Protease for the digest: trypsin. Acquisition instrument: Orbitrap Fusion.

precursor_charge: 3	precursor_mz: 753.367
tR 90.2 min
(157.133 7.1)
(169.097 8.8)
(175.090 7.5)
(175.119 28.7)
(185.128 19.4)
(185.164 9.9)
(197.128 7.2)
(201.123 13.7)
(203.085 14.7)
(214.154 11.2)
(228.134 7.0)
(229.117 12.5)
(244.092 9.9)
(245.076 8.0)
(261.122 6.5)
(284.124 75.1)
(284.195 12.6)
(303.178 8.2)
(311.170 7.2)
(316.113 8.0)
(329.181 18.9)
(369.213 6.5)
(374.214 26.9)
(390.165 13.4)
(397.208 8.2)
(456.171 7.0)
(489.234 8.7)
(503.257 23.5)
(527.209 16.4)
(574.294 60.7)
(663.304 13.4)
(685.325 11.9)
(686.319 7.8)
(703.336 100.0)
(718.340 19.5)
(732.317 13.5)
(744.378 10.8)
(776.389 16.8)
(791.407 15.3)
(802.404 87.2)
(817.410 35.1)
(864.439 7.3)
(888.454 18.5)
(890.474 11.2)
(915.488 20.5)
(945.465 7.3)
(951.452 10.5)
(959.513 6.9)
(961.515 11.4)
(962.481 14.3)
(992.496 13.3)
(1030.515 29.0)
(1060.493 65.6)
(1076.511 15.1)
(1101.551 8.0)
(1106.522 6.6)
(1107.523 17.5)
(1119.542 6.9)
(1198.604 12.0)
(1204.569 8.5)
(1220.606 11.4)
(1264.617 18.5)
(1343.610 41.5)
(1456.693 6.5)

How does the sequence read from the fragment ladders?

The precursor ion (m/z 753.367, charge 3+) has a neutral mass of 2257.079 Da.

In the y series, reading runs from the C-terminus and begins at water plus a proton (19.018):
y1 175.119: +156.101 = R
y2 303.178: +128.059 = Q
y3 374.214: +71.036 = A
y4 503.257: +129.043 = E
y5 574.294: +71.037 = A
y6 703.336: +129.042 = E
y7 802.404: +99.068 = V
y8 915.488: +113.084 = L/I
y9 1030.515: +115.027 = D
y10 1101.551: +71.036 = A
y11 1198.604: +97.053 = P
From the last y ion up to MH+: 1059.48 = an unresolved gap

b ions in order from the N-terminus, measured from a proton (1.007):
b 329.181: +328.174 = an unresolved gap
b 718.340: +389.159 = an unresolved gap
b 817.410: +99.070 = V
b 945.465: +128.055 = a mass that would fit Q, or A + G
b 1060.493: +115.028 = D
b 1343.610: +283.117 = a mass that would fit P + W
b 1456.693: +113.083 = L/I

Partial sequence: <gap 328.174><gap 389.159>V<gap 128.055>DPADLVEAEAQR. Read L as L or I.

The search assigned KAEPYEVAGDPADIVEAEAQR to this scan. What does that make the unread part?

- KAE: calculated 328.175, observed 328.174
- PYE: calculated 389.159, observed 389.159
- AG: calculated 128.059, observed 128.055
Calculated mass 2257.086 Da; observed 2257.079 Da.

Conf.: very high
Fragment assignments:
175.119,y1
303.178,y2
374.214,y3
503.257,y4
574.294,y5
703.336,y6
802.404,y7
915.488,y8
1030.515,y9
1101.551,y10
1198.604,y11
329.181,b3
718.340,b6
817.410,b7
945.465,b9
1060.493,b10
1343.610,b13
1456.693,b14
685.325,y6-H2O
311.170,b3-H2O
663.304,b13-H2O^2
169.097,internal-PA
201.123,internal-EV-CO
228.134,internal-VAG
229.117,internal-EV
244.092,internal-AGD
261.122,internal-PY
284.124,internal-DPA
390.165,internal-EPY
397.208,internal-PADI
489.234,internal-PYEV